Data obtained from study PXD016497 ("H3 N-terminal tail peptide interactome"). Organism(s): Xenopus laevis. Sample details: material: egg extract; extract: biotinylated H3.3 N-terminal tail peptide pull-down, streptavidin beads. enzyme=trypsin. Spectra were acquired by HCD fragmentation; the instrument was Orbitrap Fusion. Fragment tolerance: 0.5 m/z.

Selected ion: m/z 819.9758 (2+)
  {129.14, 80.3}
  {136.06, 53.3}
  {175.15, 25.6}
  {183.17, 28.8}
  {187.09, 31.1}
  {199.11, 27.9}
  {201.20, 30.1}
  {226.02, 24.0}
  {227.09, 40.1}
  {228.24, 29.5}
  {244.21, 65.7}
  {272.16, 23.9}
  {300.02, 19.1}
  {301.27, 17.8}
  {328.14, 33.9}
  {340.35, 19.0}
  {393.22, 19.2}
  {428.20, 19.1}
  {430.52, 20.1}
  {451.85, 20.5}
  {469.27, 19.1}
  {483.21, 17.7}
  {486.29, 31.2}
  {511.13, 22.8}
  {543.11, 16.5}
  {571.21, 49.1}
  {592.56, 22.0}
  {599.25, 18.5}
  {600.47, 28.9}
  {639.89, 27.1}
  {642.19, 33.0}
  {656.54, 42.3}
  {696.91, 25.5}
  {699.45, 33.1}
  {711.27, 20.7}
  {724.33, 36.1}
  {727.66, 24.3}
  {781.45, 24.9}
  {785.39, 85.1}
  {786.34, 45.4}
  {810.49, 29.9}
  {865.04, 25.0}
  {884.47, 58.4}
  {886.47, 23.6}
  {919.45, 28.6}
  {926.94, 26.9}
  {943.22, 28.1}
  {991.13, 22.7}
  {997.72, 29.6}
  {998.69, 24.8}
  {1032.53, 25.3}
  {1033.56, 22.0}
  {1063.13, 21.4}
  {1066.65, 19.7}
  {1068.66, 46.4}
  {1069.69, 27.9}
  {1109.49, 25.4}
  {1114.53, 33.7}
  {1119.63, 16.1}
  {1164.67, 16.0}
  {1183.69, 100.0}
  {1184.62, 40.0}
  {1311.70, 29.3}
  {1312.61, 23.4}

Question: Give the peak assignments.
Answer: [(175.15, "y(1)"), (486.29, "y(4)"), (599.25, "y(5)"), (785.39, "y(7)"), (393.22, "y(7)²⁺"), (884.47, "y(8)"), (997.72, "y(9)"), (1068.66, "y(10)"), (1183.69, "y(11)"), (592.56, "y(11)²⁺"), (1311.70, "y(12)"), (656.54, "y(12)²⁺"), (328.14, "b(3)"), (571.21, "b(5)"), (642.19, "b(6)"), (469.27, "y(4)-NH3"), (201.20, "a(2)"), (300.02, "a(3)"), (428.20, "a(4)"), (786.34, "y(7) iso1"), (1069.69, "y(10) iso1"), (1184.62, "y(11) iso1"), (1312.61, "y(12) iso1")]

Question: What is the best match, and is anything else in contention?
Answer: (+42.01)-ADVKDALVSVLPTIR (prob. 99%)

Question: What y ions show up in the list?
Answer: y1, y4, y5, y7, y8, y9, y10, y11 and y12.

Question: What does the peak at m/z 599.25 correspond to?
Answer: It is y(5) at m/z 599.25: the last 5 residues (LPTIR), charge 1+.

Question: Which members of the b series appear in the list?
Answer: b3, b5 and b6.